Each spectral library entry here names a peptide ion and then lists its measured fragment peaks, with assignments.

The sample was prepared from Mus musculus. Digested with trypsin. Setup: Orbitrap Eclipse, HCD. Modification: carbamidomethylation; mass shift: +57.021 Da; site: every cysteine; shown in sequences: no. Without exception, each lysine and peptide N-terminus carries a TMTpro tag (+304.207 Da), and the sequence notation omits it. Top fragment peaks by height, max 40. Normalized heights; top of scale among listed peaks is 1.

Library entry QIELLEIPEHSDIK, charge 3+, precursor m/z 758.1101
110.071 = 0.34 = imm. H
120.081 = 0.21
175.119 = 0.19
181.598 = 0.13
181.604 = 0.82
230.170 = 0.16
243.134 = 0.11 = internal IE
253.129 = 0.19
305.215 = 0.22 = cleaved tag
338.204 = 0.14
394.745 = 0.12
404.283 = 0.15
433.274 = 0.20 = b1
443.259 = 0.16 = y5-H2O++
451.320 = 0.79 = y1
452.265 = 0.36 = y5++
493.252 = 0.16
546.357 = 0.13 = b2
548.373 = 0.38
564.331 = 0.56
564.404 = 0.33 = y2
565.313 = 0.22 = y7++
635.406 = 0.18
663.399 = 0.57
675.400 = 0.49 = b3
679.431 = 0.22 = y3
750.378 = 0.16
762.469 = 0.35
766.463 = 0.47 = y4
788.484 = 0.55 = b4
803.461 = 0.13
830.219 = 0.16
849.449 = 0.15
901.567 = 0.40 = b5
903.522 = 0.18 = y5
1030.609 = 1.00 = b6
1032.565 = 0.12 = y6
1056.593 = 0.12
1129.616 = 0.56 = y7
1143.693 = 0.31 = b7
Match confidence: 99%

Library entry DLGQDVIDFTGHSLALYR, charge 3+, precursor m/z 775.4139
110.071 = 0.18 = imm. H
120.081 = 0.13 = imm. F
175.119 = 0.13 = y1
181.602 = 0.15
195.088 = 0.06 = internal GH
201.123 = 0.05 = internal SL
244.093 = 0.05 = internal QD
272.160 = 0.06 = internal SLA
282.120 = 0.05 = internal GHS
284.088 = 0.11
295.678 = 0.05
301.115 = 0.05 = internal GQD
304.191 = 0.05
305.215 = 0.05 = cleaved tag
321.156 = 0.06 = y2-NH3
338.182 = 0.06 = y2
417.220 = 0.07
420.242 = 0.39 = b1
451.267 = 0.06 = y3
522.304 = 0.11 = y4
533.326 = 0.35 = b2
590.348 = 0.28 = b3
607.374 = 0.05
635.389 = 0.12 = y5
690.411 = 0.04 = a4
718.407 = 0.14 = b4
722.421 = 0.31 = y6
833.434 = 1.00 = b5
859.479 = 0.11 = y7
916.501 = 0.25 = y8
932.502 = 0.21 = b6
1017.549 = 0.23 = y9
1160.614 = 0.10 = b8
1164.617 = 0.18 = y10
1165.621 = 0.20 = y10 M+1
1279.645 = 0.24 = y11
1280.647 = 0.28 = y11 M+1
1392.729 = 0.10 = y12
1393.731 = 0.16 = y12 M+1
1607.828 = 0.05
Match confidence: 99%

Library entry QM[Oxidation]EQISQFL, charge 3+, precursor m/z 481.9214
120.081 = 1.00 = imm. F
181.602 = 0.54
198.087 = 0.05 = internal SQ-H2O
216.098 = 0.13 = internal SQ
240.098 = 0.06
277.086 = 0.05 = internal M[Oxidation]E
279.171 = 0.18 = y2
290.658 = 0.28
305.215 = 0.10 = cleaved tag
311.171 = 0.05
314.667 = 0.05
318.145 = 0.05
322.241 = 0.07
323.180 = 0.11
331.694 = 0.07
346.666 = 0.16
355.179 = 0.28
363.692 = 0.08
369.691 = 0.05
387.210 = 0.18
405.143 = 0.05 = internal M[Oxidation]EQ
419.209 = 0.15
433.273 = 0.68 = b1
443.752 = 0.06
451.320 = 0.07
475.750 = 0.09
510.262 = 0.05
516.311 = 0.07 = b2-CH4SO
519.309 = 0.09
552.368 = 0.06
563.284 = 0.05 = b2-NH3
580.308 = 0.38 = b2
645.352 = 0.13 = b3-CH4SO
709.351 = 0.44 = b3
773.411 = 0.15 = b4-CH4SO
809.412 = 0.05 = a4
837.409 = 0.63 = b4
886.498 = 0.06 = b5-CH4SO
1019.514 = 0.09 = b6-H2O
1037.530 = 0.05 = b6
Match confidence: 99%

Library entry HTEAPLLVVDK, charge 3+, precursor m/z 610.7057
171.149 = 0.06
183.149 = 0.25 = internal PL-CO
211.144 = 0.20 = internal PL
221.641 = 0.05 = b1++
230.171 = 0.07
263.159 = 0.08 = b2-H2O++
272.165 = 0.08 = b2++
305.215 = 0.09 = cleaved tag
322.688 = 0.09
324.229 = 0.12 = internal PLL
327.681 = 0.08 = b3-H2O++
336.686 = 0.30 = b3++
350.191 = 0.09
363.199 = 0.26 = b4-H2O++
372.204 = 1.00 = b4++
398.718 = 0.13
411.725 = 0.10 = b5-H2O++
414.279 = 0.07 = a1
420.731 = 0.96 = b5++
442.274 = 0.28 = b1
451.321 = 0.52 = y1
463.276 = 0.32
477.273 = 0.64 = b6++
519.818 = 0.06
533.815 = 0.12 = b7++
534.317 = 0.12 = b7++ M+1
543.322 = 0.08 = b2
566.348 = 0.81 = y2
663.364 = 0.14
665.416 = 0.83 = y3
672.365 = 0.36 = b3
715.407 = 0.07 = a4
725.391 = 0.07 = b4-H2O
743.402 = 0.77 = b4
764.484 = 0.37 = y4
776.448 = 0.05
877.568 = 0.12 = y5
953.538 = 0.17 = b6
1066.622 = 0.06 = b7
1067.625 = 0.07 = b7 M+1
Match confidence: 99%

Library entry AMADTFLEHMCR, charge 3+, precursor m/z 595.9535
110.072 = 0.11 = imm. H
120.081 = 0.49 = imm. F
141.102 = 0.11
169.097 = 0.18
175.119 = 0.19 = y1
240.135 = 0.14
302.129 = 0.22 = y4++
335.150 = 0.12 = y2
365.246 = 0.09
376.252 = 0.29 = b1
406.263 = 0.33
466.190 = 0.31 = y3
491.352 = 0.09
501.246 = 0.12
501.336 = 0.10
507.293 = 0.36 = b2
519.347 = 0.71
578.330 = 0.24 = b3
600.315 = 0.29
603.250 = 0.63 = y4
632.431 = 1.00
693.357 = 0.75 = b4
714.282 = 0.10 = y5-H2O
715.342 = 0.27
719.427 = 0.09
732.293 = 0.66 = y5
776.394 = 0.28 = b5-H2O
794.405 = 0.53 = b5
800.521 = 0.14
843.400 = 0.23
845.376 = 0.58 = y6
914.437 = 0.25
941.473 = 0.23 = b6
985.474 = 0.27
992.445 = 0.25 = y7
1056.512 = 0.18
1093.492 = 0.13 = y8
1153.564 = 0.19
1208.520 = 0.10 = y9
1279.557 = 0.12 = y10
Match confidence: 99%

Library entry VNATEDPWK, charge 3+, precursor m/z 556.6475
125.071 = 0.06
136.076 = 0.09
159.092 = 0.10 = imm. W
181.602 = 0.05
185.092 = 0.07 = internal DP-CO
188.648 = 0.05
213.087 = 0.05 = internal DP
230.170 = 0.07
244.129 = 0.12
253.122 = 0.05
256.145 = 0.15 = internal PW-CO
284.140 = 0.07 = internal PW
305.215 = 0.13 = cleaved tag
310.690 = 0.09 = y2-NH3++
322.706 = 0.05
328.191 = 0.11
336.704 = 0.11
346.125 = 0.05 = internal TED
367.730 = 0.40 = y3++
376.288 = 0.08 = a1
388.288 = 0.05
404.283 = 0.35 = b1
450.317 = 0.04
451.320 = 1.00 = y1
465.202 = 0.05
517.367 = 0.07
518.326 = 0.47 = b2
561.368 = 0.09 = a3
589.363 = 0.44 = b3
630.451 = 0.04
637.400 = 0.82 = y2
672.401 = 0.17 = b4-H2O
690.411 = 0.21 = b4
734.452 = 0.53 = y3
762.426 = 0.05
763.427 = 0.08
789.479 = 0.10
819.454 = 0.14 = b5
849.479 = 0.07 = y4
934.481 = 0.56 = b6
Match confidence: 99%